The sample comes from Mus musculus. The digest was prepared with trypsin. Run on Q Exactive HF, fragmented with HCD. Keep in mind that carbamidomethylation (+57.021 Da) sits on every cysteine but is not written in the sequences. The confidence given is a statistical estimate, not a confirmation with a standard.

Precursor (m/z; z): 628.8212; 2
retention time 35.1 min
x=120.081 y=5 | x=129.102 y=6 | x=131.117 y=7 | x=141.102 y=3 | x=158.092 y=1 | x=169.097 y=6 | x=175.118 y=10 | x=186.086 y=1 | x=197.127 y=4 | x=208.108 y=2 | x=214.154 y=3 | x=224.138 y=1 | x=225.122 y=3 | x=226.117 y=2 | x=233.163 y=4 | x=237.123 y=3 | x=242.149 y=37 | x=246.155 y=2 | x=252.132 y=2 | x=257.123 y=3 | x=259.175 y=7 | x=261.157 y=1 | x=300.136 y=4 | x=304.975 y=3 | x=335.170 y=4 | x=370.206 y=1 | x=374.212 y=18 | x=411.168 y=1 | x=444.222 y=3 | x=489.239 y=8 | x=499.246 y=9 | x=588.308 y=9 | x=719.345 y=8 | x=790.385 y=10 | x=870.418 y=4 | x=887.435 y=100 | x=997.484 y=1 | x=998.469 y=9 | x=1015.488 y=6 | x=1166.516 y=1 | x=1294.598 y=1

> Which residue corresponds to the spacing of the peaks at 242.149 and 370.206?
The gap comes to 128.057. The residue that fits is glutamine (Q), residue mass 128.059.

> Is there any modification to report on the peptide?
None to report.

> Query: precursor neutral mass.
Take the m/z, subtract 1.00728, multiply what remains by 2, and you get 1255.628 Da.

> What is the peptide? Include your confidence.
GAIQPAMVDQAR, 0.99

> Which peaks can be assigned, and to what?
175.118 is y1 | 246.155 is y2 | 374.212 is y3 | 489.239 is y4 | 588.308 is y5 | 719.345 is y6 | 790.385 is y7 | 887.435 is y8 | 444.222 is y8++ | 1015.488 is y9 | 242.149 is b3 | 370.206 is b4 | 158.092 is y1-NH3 | 870.418 is y8-NH3 | 997.484 is y9-H2O | 998.469 is y9-NH3 | 499.246 is y9-H2O++ | 224.138 is b3-H2O | 214.154 is a3 | 141.102 is PA-CO internal | 169.097 is PA internal | 226.117 is QP internal | 300.136 is PAM internal

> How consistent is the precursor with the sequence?
That is an error of -5.1 ppm, since the calculated m/z is 628.8244.